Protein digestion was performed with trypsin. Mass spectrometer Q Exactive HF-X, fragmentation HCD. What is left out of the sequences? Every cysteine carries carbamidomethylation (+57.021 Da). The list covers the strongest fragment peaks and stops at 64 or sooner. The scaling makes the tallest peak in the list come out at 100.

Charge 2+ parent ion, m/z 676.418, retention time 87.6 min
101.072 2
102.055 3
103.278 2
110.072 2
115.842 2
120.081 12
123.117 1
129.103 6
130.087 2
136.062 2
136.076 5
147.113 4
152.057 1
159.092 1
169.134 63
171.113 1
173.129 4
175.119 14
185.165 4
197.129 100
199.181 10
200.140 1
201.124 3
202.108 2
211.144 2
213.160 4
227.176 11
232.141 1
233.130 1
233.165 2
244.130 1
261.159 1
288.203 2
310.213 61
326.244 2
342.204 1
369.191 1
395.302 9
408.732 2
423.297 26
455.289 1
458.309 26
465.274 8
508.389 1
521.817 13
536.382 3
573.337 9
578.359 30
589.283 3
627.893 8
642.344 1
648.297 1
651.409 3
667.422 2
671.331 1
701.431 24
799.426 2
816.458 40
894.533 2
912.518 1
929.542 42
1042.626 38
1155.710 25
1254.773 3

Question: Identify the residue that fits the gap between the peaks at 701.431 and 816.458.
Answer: The peaks are 115.027 apart, matching aspartate (D) with residue mass 115.027.

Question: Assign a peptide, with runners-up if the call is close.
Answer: PVILIDKDGIIR, firm

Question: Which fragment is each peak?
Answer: 169.134 a2, 171.113 internal-GI, 175.119 y1, 185.165 internal-VI-28, 197.129 b2, 199.181 internal-IL-28, 213.160 internal-VI, 227.176 internal-IL, 244.130 internal-DK, 288.203 y2, 310.213 b3, 326.244 internal-VIL, 342.204 internal-LID, 395.302 a4, 408.732 y7^2, 423.297 b4, 455.289 internal-ILID, 458.309 y4, 465.274 y8^2, 508.389 a5, 521.817 y9^2, 536.382 b5, 573.337 y5, 578.359 y10^2, 627.893 y11^2, 651.409 b6, 701.431 y6, 799.426 y7-17, 816.458 y7, 894.533 b8, 912.518 y8-17, 929.542 y8, 1042.626 y9, 1155.710 y10, 1254.773 y11

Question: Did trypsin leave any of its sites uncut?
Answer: The enzyme failed to cut after K7, giving a count of 1.

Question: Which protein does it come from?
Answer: Photosystem II CP47 reaction center protein (psbB, D1J718), residues 368 to 379.